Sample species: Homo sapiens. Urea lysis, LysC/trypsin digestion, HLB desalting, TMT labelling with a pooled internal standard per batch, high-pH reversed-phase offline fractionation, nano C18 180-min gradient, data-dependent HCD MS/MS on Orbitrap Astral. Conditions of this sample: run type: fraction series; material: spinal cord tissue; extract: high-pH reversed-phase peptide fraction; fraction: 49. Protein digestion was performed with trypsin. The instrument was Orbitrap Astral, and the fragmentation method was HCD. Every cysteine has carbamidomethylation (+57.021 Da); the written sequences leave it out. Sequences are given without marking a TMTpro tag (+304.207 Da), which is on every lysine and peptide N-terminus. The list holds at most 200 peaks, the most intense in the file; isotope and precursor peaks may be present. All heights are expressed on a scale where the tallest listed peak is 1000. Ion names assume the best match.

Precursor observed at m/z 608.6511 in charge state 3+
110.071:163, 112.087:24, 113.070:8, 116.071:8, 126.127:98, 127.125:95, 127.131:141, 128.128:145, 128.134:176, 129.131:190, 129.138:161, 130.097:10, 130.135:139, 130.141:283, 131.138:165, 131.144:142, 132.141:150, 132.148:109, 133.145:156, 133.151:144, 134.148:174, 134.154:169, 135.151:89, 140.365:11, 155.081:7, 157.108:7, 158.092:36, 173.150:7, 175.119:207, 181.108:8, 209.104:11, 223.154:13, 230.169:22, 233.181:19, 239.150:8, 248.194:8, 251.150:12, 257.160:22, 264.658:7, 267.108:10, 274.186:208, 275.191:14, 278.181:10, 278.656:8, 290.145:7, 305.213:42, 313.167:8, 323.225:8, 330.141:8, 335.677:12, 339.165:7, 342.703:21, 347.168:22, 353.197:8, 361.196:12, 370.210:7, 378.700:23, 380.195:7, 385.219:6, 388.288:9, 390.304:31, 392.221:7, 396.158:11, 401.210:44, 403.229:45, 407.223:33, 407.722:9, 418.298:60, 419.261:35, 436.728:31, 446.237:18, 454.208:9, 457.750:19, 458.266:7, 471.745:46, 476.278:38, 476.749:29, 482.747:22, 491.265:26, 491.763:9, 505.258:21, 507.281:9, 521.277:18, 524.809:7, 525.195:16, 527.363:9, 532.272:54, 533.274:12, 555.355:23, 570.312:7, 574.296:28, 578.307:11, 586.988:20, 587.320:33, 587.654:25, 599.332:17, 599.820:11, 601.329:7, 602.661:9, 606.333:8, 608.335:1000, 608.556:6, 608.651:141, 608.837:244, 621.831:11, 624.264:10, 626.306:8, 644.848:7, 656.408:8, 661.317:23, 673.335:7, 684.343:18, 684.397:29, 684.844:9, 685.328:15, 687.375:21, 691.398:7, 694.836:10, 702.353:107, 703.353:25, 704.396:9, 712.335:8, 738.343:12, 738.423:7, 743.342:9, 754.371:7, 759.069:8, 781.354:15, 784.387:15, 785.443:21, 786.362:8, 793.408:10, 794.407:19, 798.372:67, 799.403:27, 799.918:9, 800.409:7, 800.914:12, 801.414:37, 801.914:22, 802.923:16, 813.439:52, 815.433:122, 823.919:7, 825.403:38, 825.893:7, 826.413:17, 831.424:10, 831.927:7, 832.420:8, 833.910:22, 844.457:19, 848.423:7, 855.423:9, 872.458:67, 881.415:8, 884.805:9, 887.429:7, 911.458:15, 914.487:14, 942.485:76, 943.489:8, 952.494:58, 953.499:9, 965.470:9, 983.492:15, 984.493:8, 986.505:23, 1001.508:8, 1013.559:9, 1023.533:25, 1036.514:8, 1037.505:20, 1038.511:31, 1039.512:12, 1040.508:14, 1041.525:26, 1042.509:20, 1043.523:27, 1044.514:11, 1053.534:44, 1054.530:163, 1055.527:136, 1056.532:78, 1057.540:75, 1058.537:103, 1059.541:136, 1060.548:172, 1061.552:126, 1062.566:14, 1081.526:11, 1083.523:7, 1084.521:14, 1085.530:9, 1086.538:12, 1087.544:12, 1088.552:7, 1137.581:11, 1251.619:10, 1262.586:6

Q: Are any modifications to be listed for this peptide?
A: No, nothing to report.

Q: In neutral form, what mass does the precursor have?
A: 1822.931 Da, from (m/z − 1.00728) × 3.

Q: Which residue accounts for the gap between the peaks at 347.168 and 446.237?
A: The spacing comes out at 99.069. That corresponds to valine (V), residue mass 99.068.

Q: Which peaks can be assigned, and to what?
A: 130.141 -> reporter, 175.119 -> y1, 129.131 -> reporter, 128.134 -> reporter, 134.148 -> reporter, 134.154 -> reporter, 131.138 -> reporter, 110.071 -> imm(H), 129.138 -> reporter, 133.145 -> reporter, 132.141 -> reporter, 128.128 -> reporter, 133.151 -> reporter, 131.144 -> reporter, 608.651 -> parent(3+), 127.131 -> reporter, 130.135 -> reporter, 815.433 -> y7, 132.148 -> reporter, 702.353 -> y6, 126.127 -> reporter, 127.125 -> reporter, 135.151 -> reporter, 872.458 -> b6, 952.494 -> y8, 305.213 -> intact tag, 476.278 -> b2, 825.403 -> b13(2+), 801.414 -> b5, 158.092 -> y1-17, 419.261 -> b1, 476.749 -> y8(2+), 574.296 -> y5, 1023.533 -> y9, 703.353 -> y6 13C, 112.087 -> imm(R-17), 347.168 -> y3, 687.375 -> b4, 505.258 -> b7(2+), 844.457 -> a6, 684.343 -> y6-18, 446.237 -> y4, 784.387 -> b5-17, 685.328 -> y6-17, 1137.581 -> y10, 1251.619 -> y11, 694.836 -> y13-17(2+), 602.661 -> parent-18(3+), 953.499 -> y8 13C, 855.423 -> b6-17, 330.141 -> y3-17, 626.306 -> y11(2+), 458.266 -> b2-18, 290.145 -> y2, 370.210 -> internal IQQ, 157.108 -> y1-18

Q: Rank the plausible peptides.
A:
* NGPNNAHIQQVGDR (0.99)

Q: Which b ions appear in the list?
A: b1, b2, b4, b5, b6, b7 and b13.

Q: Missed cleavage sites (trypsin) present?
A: No missed sites.